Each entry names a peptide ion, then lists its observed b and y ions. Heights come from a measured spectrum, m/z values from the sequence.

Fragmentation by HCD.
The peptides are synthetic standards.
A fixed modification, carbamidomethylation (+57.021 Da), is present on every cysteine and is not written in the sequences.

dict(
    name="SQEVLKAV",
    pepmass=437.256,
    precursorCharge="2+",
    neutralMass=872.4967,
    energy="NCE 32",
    MZ=np.array([118.086, 189.123, 216.098, 265.189, 317.218, 345.140, 378.716, 430.302, 444.209, 529.371, 658.413, 685.388, 756.425]),
    intensity=np.array([41, 40, 27, 2, 100, 11, 4, 69, 11, 64, 16, 4, 15]),
    assignment=["y1", "y2", "b2", "y5^2+", "y3", "b3", "b7^2+", "y4", "b4", "y5", "y6", "b6", "b7"]
)

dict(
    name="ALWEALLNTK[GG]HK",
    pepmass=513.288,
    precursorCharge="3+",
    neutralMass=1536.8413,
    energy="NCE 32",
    MZ=np.array([147.113, 185.128, 284.172, 371.208, 427.746, 484.288, 500.250, 519.806, 526.310, 584.328, 627.357, 677.367, 741.400, 854.484, 967.568, 1038.605, 1167.648]),
    intensity=np.array([34, 51, 24, 22, 14, 35, 8, 83, 16, 68, 25, 100, 74, 92, 27, 57, 19]),
    assignment=["y1", "b2", "y2", "b3", "y6^2+", "y7^2+", "b4", "y8^2+", "y3", "y9^2+", "y4", "y10^2+", "y5", "y6", "y7", "y8", "y9"]
)

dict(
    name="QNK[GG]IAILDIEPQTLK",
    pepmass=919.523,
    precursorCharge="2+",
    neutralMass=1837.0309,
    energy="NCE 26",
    MZ=np.array([147.113, 243.109, 260.197, 361.245, 485.247, 586.356, 598.331, 669.368, 715.398, 782.452, 798.472, 828.483, 855.493, 895.536, 943.509, 1010.563, 1056.594, 1123.647, 1169.678, 1240.715, 1252.690, 1353.799, 1595.937]),
    intensity=np.array([3, 12, 3, 5, 22, 61, 13, 5, 19, 10, 16, 21, 4, 8, 52, 5, 85, 3, 46, 100, 7, 29, 4]),
    assignment=["y1", "b2", "y2", "y3", "b3", "y5", "b4", "b5", "y6", "b6", "y13^2+", "y7", "y14^2+", "b7", "y8", "b8", "y9", "b9", "y10", "y11", "b10", "y12", "y13"]
)

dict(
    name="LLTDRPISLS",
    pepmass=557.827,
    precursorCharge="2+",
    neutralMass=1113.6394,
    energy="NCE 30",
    MZ=np.array([106.050, 219.134, 227.175, 448.764, 599.351, 672.404, 787.431, 809.488, 888.479, 896.520, 1001.563, 1009.604]),
    intensity=np.array([7, 7, 34, 6, 4, 5, 13, 10, 100, 34, 13, 8]),
    assignment=["y1", "y2", "b2", "b8^2+", "b5", "y6", "y7", "b7", "y8", "b8", "y9", "b9"]
)

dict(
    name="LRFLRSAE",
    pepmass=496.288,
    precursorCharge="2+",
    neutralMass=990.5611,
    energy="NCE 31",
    MZ=np.array([148.060, 219.098, 270.192, 306.130, 343.727, 387.243, 417.261, 422.761, 439.746, 462.231, 530.345, 575.315, 722.383]),
    intensity=np.array([35, 13, 13, 4, 30, 18, 7, 21, 11, 13, 10, 18, 100]),
    assignment=["y1", "y2", "b2", "y3", "b5^2+", "b6^2+", "b3", "b7^2+", "y7^2+", "y4", "b4", "y5", "y6"]
)

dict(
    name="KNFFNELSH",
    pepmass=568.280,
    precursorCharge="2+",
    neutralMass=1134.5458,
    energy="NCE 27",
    MZ=np.array([156.077, 243.109, 243.145, 356.193, 390.214, 390.687, 447.211, 485.235, 504.233, 537.282, 599.278, 651.325, 746.347, 780.367, 893.415, 980.484, 1007.458]),
    intensity=np.array([100, 51, 13, 16, 8, 2, 2, 8, 4, 5, 19, 6, 29, 8, 47, 29, 58]),
    assignment=["y1", "y2", "b2", "y3", "b3", "b6^2+", "y7^2+", "y4", "y8^2+", "b4", "y5", "b5", "y6", "b6", "y7", "b8", "y8"]
)

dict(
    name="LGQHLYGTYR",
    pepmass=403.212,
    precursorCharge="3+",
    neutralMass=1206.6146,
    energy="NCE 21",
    MZ=np.array([171.113, 275.161, 330.161, 338.182, 436.230, 439.230, 455.233, 496.251, 519.262, 547.773, 549.314, 659.315, 772.399, 909.458]),
    intensity=np.array([4, 2, 1, 2, 8, 2, 15, 18, 5, 100, 2, 13, 5, 2]),
    assignment=["b2", "b5^2+", "y5^2+", "y2", "b4", "y3", "y7^2+", "y4", "y8^2+", "y9^2+", "b5", "y5", "y6", "y7"]
)

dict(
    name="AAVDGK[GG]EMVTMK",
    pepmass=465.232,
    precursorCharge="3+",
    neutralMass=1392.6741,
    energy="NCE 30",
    MZ=np.array([143.081, 147.113, 242.150, 278.153, 357.177, 379.201, 478.269, 490.749, 519.260, 576.773, 609.310, 626.307, 661.826, 738.352, 785.379, 916.419, 980.490, 1037.512, 1152.539]),
    intensity=np.array([81, 55, 13, 42, 5, 95, 56, 37, 51, 42, 65, 43, 15, 100, 6, 4, 7, 24, 28]),
    assignment=["b2", "y1", "b3", "y2", "b4", "y3", "y4", "y7^2+", "y8^2+", "y9^2+", "y5", "y10^2+", "y11^2+", "y6", "b7", "b8", "y7", "y8", "y9"]
)

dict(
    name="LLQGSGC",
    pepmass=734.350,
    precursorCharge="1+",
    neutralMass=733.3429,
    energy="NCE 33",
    MZ=np.array([179.048, 227.175, 236.070, 323.102, 355.234, 380.123, 412.255, 508.182]),
    intensity=np.array([100, 68, 84, 53, 38, 43, 25, 95]),
    assignment=["y1", "b2", "y2", "y3", "b3", "y4", "b4", "y5"]
)

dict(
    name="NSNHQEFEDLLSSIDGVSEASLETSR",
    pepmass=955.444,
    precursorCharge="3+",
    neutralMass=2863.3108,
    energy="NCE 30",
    MZ=np.array([175.119, 262.151, 363.199, 453.184, 492.241, 551.215, 581.243, 605.325, 607.757, 664.299, 692.357, 707.815, 710.285, 763.394, 892.437, 979.469, 986.396, 1078.537, 1101.423, 1135.559, 1214.507, 1250.586, 1251.567, 1327.591, 1363.670, 1450.702, 1537.734]),
    intensity=np.array([11, 4, 16, 3, 17, 63, 5, 18, 38, 14, 32, 10, 14, 36, 27, 100, 4, 17, 51, 46, 32, 60, 26, 18, 9, 6, 12]),
    assignment=["y1", "y2", "y3", "b4", "y4", "b9^2+", "b5", "y5", "b10^2+", "b11^2+", "y6", "b12^2+", "b6", "y7", "y8", "y9", "b8", "y10", "b9", "y11", "b10", "y12", "b23^2+", "b11", "y13", "y14", "y15"]
)

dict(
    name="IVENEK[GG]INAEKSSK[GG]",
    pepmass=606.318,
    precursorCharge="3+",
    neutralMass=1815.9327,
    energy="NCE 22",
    MZ=np.array([213.160, 261.156, 342.202, 435.220, 439.222, 470.759, 495.764, 527.780, 563.315, 585.288, 616.833, 681.355, 692.357, 738.376, 763.394, 802.897, 827.426, 852.432, 877.437, 940.510, 990.521]),
    intensity=np.array([23, 3, 2, 2, 5, 3, 3, 3, 4, 3, 4, 5, 3, 13, 8, 100, 4, 31, 11, 5, 1]),
    assignment=["b2", "y1", "b3", "y3", "y7^2+", "b7^2+", "y8^2+", "b8^2+", "y4", "b5", "y9^2+", "y10^2+", "y5", "y11^2+", "y6", "y12^2+", "b6", "y13^2+", "y7", "b7", "y8"]
)

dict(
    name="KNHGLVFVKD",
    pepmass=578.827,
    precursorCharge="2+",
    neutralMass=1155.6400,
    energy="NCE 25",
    MZ=np.array([134.045, 243.145, 262.140, 361.208, 380.204, 398.727, 437.226, 448.261, 457.758, 508.277, 512.309, 514.780, 550.310, 607.345, 649.378, 720.429, 777.451, 796.446, 895.515, 914.509, 1028.552]),
    intensity=np.array([3, 15, 85, 16, 15, 13, 3, 26, 6, 21, 85, 66, 11, 6, 23, 2, 16, 31, 100, 24, 19]),
    assignment=["y1", "b2", "y2", "y3", "b3", "b7^2+", "b4", "b8^2+", "y8^2+", "y4", "b9^2+", "y9^2+", "b5", "y5", "b6", "y6", "y7", "b7", "b8", "y8", "y9"]
)

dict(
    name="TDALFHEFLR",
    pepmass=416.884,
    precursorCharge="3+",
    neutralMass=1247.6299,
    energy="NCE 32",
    MZ=np.array([175.119, 217.082, 288.119, 288.203, 351.190, 424.724, 435.271, 481.266, 516.785, 564.314, 574.298, 701.373, 848.441, 961.525]),
    intensity=np.array([24, 28, 6, 6, 100, 44, 34, 12, 14, 79, 9, 74, 48, 6]),
    assignment=["y1", "b2", "b3", "y2", "y5^2+", "y6^2+", "y3", "y7^2+", "y8^2+", "y4", "y9^2+", "y5", "y6", "y7"]
)

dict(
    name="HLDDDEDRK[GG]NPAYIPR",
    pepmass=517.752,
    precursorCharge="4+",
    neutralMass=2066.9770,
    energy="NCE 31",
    MZ=np.array([175.119, 193.132, 251.150, 272.172, 310.182, 358.708, 366.177, 385.256, 451.532, 481.204, 483.883, 498.704, 507.562, 548.319, 596.231, 619.356, 619.773, 672.363, 676.795, 716.409, 760.840, 830.452, 842.372]),
    intensity=np.array([5, 1, 9, 19, 4, 14, 2, 15, 3, 5, 5, 2, 13, 100, 8, 14, 7, 2, 32, 11, 7, 2, 3]),
    assignment=["y1", "y3^2+", "b2", "y2", "y5^2+", "y6^2+", "b3", "y3", "b10^3+", "b4", "b11^3+", "b8^2+", "b12^3+", "y4", "b5", "y5", "b9^2+", "y10^2+", "b10^2+", "y6", "b12^2+", "y7", "b13^2+"]
)